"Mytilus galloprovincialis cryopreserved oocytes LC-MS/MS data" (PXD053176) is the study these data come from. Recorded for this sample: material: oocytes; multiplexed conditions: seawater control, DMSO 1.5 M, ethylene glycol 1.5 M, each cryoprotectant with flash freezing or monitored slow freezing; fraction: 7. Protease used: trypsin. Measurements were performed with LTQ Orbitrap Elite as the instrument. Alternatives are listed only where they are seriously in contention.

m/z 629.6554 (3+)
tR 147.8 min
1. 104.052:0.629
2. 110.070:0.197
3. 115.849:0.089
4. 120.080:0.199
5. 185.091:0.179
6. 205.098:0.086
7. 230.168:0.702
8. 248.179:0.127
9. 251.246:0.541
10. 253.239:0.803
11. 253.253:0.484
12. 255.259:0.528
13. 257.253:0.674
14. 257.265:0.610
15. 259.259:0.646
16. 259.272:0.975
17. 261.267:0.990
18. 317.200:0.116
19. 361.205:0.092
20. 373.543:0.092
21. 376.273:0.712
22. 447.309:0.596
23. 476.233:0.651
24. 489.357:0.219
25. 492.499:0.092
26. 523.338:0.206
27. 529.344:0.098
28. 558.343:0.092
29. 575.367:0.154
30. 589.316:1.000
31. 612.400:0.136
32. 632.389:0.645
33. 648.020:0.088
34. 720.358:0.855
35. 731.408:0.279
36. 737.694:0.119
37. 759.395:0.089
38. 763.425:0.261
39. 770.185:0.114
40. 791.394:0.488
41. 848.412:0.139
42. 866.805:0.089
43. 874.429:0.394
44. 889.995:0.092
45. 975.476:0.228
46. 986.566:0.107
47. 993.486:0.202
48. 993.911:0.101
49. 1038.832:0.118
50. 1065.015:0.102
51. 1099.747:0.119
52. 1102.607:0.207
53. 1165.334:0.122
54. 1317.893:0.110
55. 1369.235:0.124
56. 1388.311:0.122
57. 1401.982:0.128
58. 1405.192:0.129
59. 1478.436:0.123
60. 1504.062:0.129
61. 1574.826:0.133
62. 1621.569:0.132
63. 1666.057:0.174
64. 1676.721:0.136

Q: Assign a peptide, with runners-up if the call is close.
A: (+229.16)-MDLMATTMMGQAK(+229.16)
Est. probability: 99%

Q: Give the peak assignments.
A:
mz,ion
104.052,immonium M
230.168,intact tag
361.205,b1
376.273,y1
447.309,y2
476.233,b2
558.343,y3-NH3
575.367,y3
589.316,b3
632.389,y4
720.358,b4
763.425,y5
791.394,b5
874.429,b6-H2O
975.476,b7-H2O
993.486,b7

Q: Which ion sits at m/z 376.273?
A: m/z 376.273 represents y1, namely the last residue (K), charge 1+.

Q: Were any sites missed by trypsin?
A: There are none.

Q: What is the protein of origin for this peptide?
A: Multifunctional fusion protein (MGAL_10B087432, A0A8B6HF71), residues 147 to 159.